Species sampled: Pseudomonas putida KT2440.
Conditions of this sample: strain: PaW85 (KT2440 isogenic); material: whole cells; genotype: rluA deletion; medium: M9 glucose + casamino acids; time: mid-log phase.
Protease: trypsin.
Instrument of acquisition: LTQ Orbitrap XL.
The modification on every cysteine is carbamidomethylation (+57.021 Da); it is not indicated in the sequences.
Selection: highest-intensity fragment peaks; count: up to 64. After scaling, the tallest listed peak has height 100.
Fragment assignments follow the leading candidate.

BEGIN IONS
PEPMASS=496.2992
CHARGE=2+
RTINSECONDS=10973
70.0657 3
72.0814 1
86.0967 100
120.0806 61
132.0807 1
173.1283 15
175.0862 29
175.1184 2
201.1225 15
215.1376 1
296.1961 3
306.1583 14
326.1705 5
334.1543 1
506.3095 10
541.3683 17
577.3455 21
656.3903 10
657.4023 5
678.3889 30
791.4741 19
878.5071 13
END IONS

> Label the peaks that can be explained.
86.0967 = imm L/I, 120.0806 = imm F, 173.1283 = a2, 175.1184 = y1, 201.1225 = b2, 215.1376 = int LT, 296.1961 = b3-H2O, 506.3095 = y4, 577.3455 = y5, 678.3889 = y6, 791.4741 = y7, 878.5071 = y8

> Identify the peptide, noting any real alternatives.
LSLTAALFR
Confidence: confident

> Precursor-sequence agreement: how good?
From the calculated m/z, 496.3004, an error of -2.4 ppm follows.

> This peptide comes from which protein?
Outer membrane ferric siderophore receptor (PP_0861, Q88PI9), residues 589 to 597.

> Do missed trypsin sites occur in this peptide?
No site was missed.

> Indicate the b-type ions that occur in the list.
b2.